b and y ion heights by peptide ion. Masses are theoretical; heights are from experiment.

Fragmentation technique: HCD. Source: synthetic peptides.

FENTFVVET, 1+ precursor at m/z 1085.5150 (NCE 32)
277.118	999	b2
391.161	753	b3
492.209	854	b4
639.277	492	b5
738.346	348	b6
837.414	43	b7

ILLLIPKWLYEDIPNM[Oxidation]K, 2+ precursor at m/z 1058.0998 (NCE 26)
147.113	10	y1
227.175	230	b2
294.148	50	y2
340.259	699	b3
408.191	30	y3
453.344	999	b4
505.244	779	y4
566.428	270	b5
618.328	300	y5
663.480	10	b6
733.355	60	y6
775.390	340	y12^2+
831.932	80	y13^2+
862.398	40	y7
888.474	60	y14^2+
945.016	80	y15^2+
977.655	40	b8
1001.558	20	y16^2+
1025.461	80	y8
1090.739	60	b9
1138.545	70	y9
1253.802	10	b10
1324.624	80	y10
1382.845	20	b11
1452.719	30	y11
1497.872	200	b12
1549.772	919	y12
1610.956	210	b13
1662.856	80	y13
1775.940	20	y14

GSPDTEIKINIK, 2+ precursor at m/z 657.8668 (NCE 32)
145.061	30	b2
147.113	80	y1
260.197	40	y2
374.240	70	y3
479.800	130	y8^2+
487.324	80	y4
537.314	50	y9^2+
585.840	999	y10^2+
587.231	20	b6
615.419	120	y5
629.356	60	y11^2+
728.503	120	y6
857.545	80	y7
941.494	20	b9
958.593	140	y8
1055.537	30	b10
1073.620	110	y9
1170.673	60	y10

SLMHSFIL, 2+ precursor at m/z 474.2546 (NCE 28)
132.102	999	y1
201.123	150	b2
245.186	110	y2
469.223	160	b4
556.255	200	b5
703.323	939	b6
747.386	80	y6
816.407	539	b7

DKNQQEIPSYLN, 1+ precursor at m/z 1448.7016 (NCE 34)
244.129	180	b2
246.145	40	y2
358.172	250	b3
409.208	110	y3
486.231	390	b4
496.240	40	y4
593.293	859	y5
614.289	410	b5
706.377	220	y6
743.332	639	b6
856.416	999	b7

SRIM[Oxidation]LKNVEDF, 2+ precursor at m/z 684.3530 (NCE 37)
166.086	797	y1
244.140	281	b2
281.113	528	y2
357.224	168	b3
373.223	112	b6^2+
410.156	56	y3
430.245	932	b7^2+
479.779	247	b8^2+
504.260	573	b4
509.224	22	y4
544.300	112	b9^2+
601.814	168	b10^2+
617.344	999	b5
745.439	707	b6
751.362	34	y6
859.482	370	b7
864.446	34	y7
958.550	79	b8
1087.593	56	b9

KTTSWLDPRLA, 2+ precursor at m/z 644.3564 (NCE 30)
230.150	20	b2
331.198	10	b3
456.293	999	y4
543.291	10	b9^2+
571.320	20	y5
604.309	20	b5
684.404	30	y6
717.393	10	b6
832.420	290	b7
870.483	30	y7
957.515	40	y8
1058.563	60	y9
1085.574	10	b9
1159.611	60	y10

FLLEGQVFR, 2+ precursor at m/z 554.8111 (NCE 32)
175.119	50	y1
261.160	430	b2
322.187	50	y2
374.244	40	b3
421.256	40	y3
424.735	20	y7^2+
549.314	30	y4
606.336	509	y5
735.378	599	y6
848.462	999	y7
961.547	90	y8